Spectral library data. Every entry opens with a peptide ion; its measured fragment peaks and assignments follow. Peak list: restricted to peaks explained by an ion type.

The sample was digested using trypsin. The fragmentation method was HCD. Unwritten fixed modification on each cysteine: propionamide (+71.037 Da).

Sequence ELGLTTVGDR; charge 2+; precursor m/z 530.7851
> 74.061 8% immonium T
> 84.045 15% immonium E-H2O
> 86.097 100% immonium L/I
> 102.055 12% a1
> 143.118 10% internal-LG-CO
> 158.092 5% y1-NH3
> 171.113 5% internal-LG
> 173.128 6% internal-TV-CO
> 175.119 29% y1
> 201.123 6% internal-TV
> 215.139 33% a2
> 225.123 12% b2-H2O
> 243.133 7% b2
> 282.145 3% b3-H2O
> 300.156 5% b3
> 347.166 9% y3
> 446.235 8% y4
> 496.277 5% b5-H2O
> 547.283 16% y5
> 648.329 30% y6
> 818.436 17% y8
Confidence: confident, 99%

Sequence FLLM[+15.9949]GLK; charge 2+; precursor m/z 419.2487
> 84.081 13% immonium K-NH3
> 86.097 100% immonium L/I
> 120.081 78% immonium F
> 129.102 14% y1-H2O
> 130.086 5% y1-NH3
> 143.118 11% internal-GL-CO
> 147.113 9% y1
> 171.112 4% internal-GL
> 205.064 2% internal-M[+15.9949]G
> 233.164 32% a2
> 242.186 3% y2-H2O
> 260.197 2% y2
> 261.158 5% b2
> 317.218 7% y3
> 318.149 4% internal-LM[+15.9949]G
> 400.255 2% y4-CH4SO
> 431.229 2% internal-LLM[+15.9949]G
> 464.252 3% y4
> 513.339 12% y5-CH4SO
> 577.336 11% y5
> 626.426 3% y6-CH4SO
> 690.419 2% y6
Confidence: confident, 99%